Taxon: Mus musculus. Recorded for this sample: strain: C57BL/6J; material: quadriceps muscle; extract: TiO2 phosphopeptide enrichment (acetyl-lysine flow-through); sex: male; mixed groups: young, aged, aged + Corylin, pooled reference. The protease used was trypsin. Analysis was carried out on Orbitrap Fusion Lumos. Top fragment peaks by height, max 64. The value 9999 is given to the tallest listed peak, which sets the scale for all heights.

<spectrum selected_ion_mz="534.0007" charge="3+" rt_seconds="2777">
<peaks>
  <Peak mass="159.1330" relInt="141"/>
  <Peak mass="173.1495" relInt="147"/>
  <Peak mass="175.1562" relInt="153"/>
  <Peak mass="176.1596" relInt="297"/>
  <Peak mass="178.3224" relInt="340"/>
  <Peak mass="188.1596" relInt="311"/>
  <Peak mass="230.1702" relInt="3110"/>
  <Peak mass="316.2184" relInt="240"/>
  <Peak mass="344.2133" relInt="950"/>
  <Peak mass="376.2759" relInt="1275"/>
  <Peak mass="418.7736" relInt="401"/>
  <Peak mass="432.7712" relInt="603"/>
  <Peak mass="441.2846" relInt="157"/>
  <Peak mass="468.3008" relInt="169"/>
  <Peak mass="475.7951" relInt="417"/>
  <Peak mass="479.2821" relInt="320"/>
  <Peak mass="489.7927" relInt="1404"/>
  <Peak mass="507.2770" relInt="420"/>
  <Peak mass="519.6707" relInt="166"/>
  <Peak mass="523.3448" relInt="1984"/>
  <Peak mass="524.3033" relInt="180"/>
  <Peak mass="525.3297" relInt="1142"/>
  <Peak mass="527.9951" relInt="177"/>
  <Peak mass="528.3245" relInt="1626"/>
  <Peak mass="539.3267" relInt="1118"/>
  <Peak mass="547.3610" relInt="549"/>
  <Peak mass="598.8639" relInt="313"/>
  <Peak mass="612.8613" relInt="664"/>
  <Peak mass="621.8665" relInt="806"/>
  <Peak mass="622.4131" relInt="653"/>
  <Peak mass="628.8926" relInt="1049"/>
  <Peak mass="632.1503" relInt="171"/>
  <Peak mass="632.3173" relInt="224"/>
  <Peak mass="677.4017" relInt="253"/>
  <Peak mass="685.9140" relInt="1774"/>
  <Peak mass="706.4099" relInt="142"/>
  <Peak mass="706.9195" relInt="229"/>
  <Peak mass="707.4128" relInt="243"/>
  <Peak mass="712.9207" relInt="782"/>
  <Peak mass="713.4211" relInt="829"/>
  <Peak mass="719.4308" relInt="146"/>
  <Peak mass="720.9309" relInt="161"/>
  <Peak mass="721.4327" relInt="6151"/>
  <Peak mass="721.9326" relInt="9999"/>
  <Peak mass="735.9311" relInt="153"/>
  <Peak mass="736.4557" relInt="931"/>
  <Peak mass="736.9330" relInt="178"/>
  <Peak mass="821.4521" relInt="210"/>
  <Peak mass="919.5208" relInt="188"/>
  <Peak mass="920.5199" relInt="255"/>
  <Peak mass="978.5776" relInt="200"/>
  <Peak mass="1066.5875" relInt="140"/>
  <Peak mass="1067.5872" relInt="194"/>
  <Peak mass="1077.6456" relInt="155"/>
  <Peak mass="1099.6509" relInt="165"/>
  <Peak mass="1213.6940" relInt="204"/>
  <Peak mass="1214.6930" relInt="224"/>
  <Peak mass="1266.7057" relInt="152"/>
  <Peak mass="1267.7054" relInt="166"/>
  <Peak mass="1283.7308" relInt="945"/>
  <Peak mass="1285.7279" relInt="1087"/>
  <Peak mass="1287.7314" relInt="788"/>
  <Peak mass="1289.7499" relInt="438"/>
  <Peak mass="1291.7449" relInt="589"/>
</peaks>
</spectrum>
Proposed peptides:
1. [+229.1629]-NYK[+229.1629]NVFK[+229.1629], near certain, 99%
Modified residues: a TMT 6/10/11-plex tag on the N-terminus, a TMT 6/10/11-plex tag on K3 and a TMT 6/10/11-plex tag on K7 | Calculated monoisotopic mass: 1598.9753 Da | Precursor error: +3.1 ppm | Intensity explained: 35% | Bonds covered: 6 of 6 | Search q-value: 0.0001 | Order taken from the database: none
Peak labels: 376.2759 -> y1; 523.3448 -> y2; 622.4131 -> y3; 736.4557 -> y4; 547.3610 -> y5²⁺; 628.8926 -> y6²⁺; 344.2133 -> b1; 507.2770 -> b2; 432.7712 -> b3²⁺; 978.5776 -> b4; 489.7927 -> b4²⁺; 1077.6456 -> b5; 539.3267 -> b5²⁺; 612.8613 -> b6²⁺; 719.4308 -> y4-NH3; 316.2184 -> a1; 479.2821 -> a2; 527.9951 -> parent-H2O³⁺; 528.3245 -> parent-NH3³⁺; 230.1702 -> cleaved tag